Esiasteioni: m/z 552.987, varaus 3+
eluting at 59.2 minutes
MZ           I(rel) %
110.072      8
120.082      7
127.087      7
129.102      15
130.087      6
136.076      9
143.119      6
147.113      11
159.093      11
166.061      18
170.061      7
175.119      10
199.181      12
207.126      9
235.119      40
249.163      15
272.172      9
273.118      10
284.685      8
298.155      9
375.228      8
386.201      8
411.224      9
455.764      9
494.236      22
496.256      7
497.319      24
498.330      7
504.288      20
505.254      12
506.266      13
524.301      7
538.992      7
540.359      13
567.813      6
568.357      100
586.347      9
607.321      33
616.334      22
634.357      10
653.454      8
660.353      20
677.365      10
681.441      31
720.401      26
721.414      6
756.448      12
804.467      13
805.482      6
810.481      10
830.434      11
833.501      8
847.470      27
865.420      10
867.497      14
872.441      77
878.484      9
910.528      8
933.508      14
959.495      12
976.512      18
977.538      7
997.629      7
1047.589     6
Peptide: RVLQALEGLK[Carbamyl]MVEK - 0.90
Intensity explained: 35%; Bond coverage: 8 of 13; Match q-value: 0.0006; Species: Homo sapiens; Precursor neutral mass: 1655.939 Da
Fragment assignments: 147.11 -> y1, 506.27 -> y4, 677.37 -> y5, 847.47 -> y7, 976.51 -> y8, 497.32 -> b4, 249.16 -> b4++, 568.36 -> b5, 284.69 -> b5++, 681.44 -> b6, 810.48 -> b7, 867.50 -> b8, 129.10 -> y1-H2O, 130.09 -> y1-NH3, 959.50 -> y8-NH3, 540.36 -> a5

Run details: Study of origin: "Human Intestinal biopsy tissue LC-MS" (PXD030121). Sample from Homo sapiens. The sample: material: colon biopsy tissue; clinical group: severe ulcerative colitis; treatment: none (no infliximab history). The enzyme used for digestion was trypsin. Instrument = Orbitrap Exploris 480; fragmentation = HCD.